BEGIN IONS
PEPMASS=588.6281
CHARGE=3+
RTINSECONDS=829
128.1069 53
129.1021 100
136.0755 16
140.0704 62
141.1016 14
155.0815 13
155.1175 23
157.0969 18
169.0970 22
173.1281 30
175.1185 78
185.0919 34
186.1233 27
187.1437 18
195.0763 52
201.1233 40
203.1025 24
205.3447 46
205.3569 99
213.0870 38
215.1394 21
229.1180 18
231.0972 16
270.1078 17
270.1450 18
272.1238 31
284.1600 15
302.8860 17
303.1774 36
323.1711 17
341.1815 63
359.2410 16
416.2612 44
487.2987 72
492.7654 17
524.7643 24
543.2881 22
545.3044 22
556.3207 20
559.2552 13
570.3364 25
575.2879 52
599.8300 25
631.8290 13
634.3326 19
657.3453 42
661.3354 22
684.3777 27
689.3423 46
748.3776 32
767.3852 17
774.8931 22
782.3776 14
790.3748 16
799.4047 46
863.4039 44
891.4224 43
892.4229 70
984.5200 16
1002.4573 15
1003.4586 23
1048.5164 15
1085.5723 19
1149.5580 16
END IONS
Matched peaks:
| m/z | ion |
|---|---|
| 175.1185 | y(1) |
| 203.1025 | a(2) |
| 213.0870 | b(2)-H2O |
| 231.0972 | b(2) |
| 270.1078 | b(3)-H2O |
| 272.1238 | internal GVD |
| 303.1774 | y(2) |
| 416.2612 | y(3) |
| 487.2987 | y(4) |
| 492.7654 | y(8)-CH4SO++ |
| 524.7643 | y(8)++ |
| 543.2881 | y(9)-CH4SO++ |
| 570.3364 | y(5)-CH4SO |
| 575.2879 | y(9)++ |
| 599.8300 | y(10)-CH4SO++ |
| 631.8290 | y(10)++ |
| 634.3326 | y(5) |
| 657.3453 | y(11)-CH4SO++ |
| 684.3777 | y(6)-CH4SO |
| 689.3423 | y(11)++ |
| 748.3776 | y(6) |
| 767.3852 | y(13)++ |
| 799.4047 | y(7)-CH4SO |
| 863.4039 | y(7) |
| 984.5200 | y(8)-CH4SO |
| 1048.5164 | y(8) |
| 1085.5723 | y(9)-CH4SO |
| 1149.5580 | y(9) |
Putative peptide: ETGVDLTK(cam)DNM(ox)ALQR - probable
Precursor error: +6.0 ppm | Matched intensity: 44% | Bonds covered: 12 of 14

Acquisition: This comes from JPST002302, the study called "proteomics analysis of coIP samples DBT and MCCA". Source species: Mus musculus. Digestion protease: trypsin. Tandem mass spectra were obtained on Q Exactive by means of HCD fragmentation.